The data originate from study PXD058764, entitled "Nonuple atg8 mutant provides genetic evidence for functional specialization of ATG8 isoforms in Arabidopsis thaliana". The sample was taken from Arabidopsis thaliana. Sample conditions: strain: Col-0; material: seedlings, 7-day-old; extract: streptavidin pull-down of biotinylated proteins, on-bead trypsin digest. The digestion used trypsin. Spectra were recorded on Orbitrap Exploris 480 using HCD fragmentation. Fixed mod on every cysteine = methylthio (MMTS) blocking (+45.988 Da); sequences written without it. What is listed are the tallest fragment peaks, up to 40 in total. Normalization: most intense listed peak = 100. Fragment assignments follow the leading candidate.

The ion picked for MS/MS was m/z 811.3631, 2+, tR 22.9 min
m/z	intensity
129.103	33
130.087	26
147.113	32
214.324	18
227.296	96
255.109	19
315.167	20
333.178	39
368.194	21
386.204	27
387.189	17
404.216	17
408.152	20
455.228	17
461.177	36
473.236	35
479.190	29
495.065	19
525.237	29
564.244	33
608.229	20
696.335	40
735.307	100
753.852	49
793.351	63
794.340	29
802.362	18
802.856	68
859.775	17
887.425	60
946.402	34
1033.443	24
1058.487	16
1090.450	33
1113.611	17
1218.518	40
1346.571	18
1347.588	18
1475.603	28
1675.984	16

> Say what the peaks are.
147.113 [y1 +K], 404.216 [y3 +QE], 887.425 [y8], 1058.487 [y10 +GN], 753.852 [y13++ +RYE], 564.244 [b4], 735.307 [b6 +GN], 946.402 [b8 +PN], 1033.443 [b9 +S], 1090.450 [b10 +G], 1218.518 [b11 +Q], 1346.571 [b12 +Q], 1475.603 [b13 +E], 129.103 [y1-H2O], 130.087 [y1-NH3], 386.204 [y3-H2O], 387.189 [y3-NH3], 255.109 [b2-NH3], 802.362 [parent-H2O++], 802.856 [parent-NH3++]

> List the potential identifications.
DRYEGNPNSGQQEK
Conf.: 0.99

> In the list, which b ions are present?
b4, b6, b8, b9, b10, b11, b12 and b13.

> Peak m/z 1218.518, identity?
The identity of the m/z 1218.518 peak is b11: the first 11 residues (DRYEGNPNSGQ), charge 1+.

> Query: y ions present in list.
y1, y3, y8, y10 and y13.